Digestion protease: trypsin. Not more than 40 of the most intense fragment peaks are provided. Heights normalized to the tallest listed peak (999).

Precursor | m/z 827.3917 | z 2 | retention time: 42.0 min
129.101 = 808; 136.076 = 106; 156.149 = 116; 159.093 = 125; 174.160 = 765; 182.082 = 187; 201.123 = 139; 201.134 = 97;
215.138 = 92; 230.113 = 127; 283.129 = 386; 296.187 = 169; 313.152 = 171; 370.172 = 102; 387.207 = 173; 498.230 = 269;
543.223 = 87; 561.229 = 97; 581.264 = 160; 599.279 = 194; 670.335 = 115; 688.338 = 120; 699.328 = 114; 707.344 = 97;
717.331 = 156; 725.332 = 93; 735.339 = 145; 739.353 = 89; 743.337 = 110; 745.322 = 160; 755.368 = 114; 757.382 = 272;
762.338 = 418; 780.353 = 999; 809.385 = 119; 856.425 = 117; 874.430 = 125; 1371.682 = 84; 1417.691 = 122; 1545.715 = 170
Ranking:
1) VTITESGWPSQGQTY 0.90
PTMs: none | Theoretical neutral mass: 1652.7682 Da | Error: +0.4 ppm | Share of listed intensity explained: 43% | Cleavages seen: 4 of 14 | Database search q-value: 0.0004 | Cleavage: one end was not made by the enzyme
What each peak is: y1 182.082; y2 283.129; y7 780.353; b2 201.123; b8 874.430; y7-H2O 762.338; b7-H2O 670.335; b8-H2O 856.425; int PSQ 313.152; int PSQG 370.172; int PSQGQ 498.230; int PSQGQT 599.279; Imm-Y 136.076; Imm-W 159.093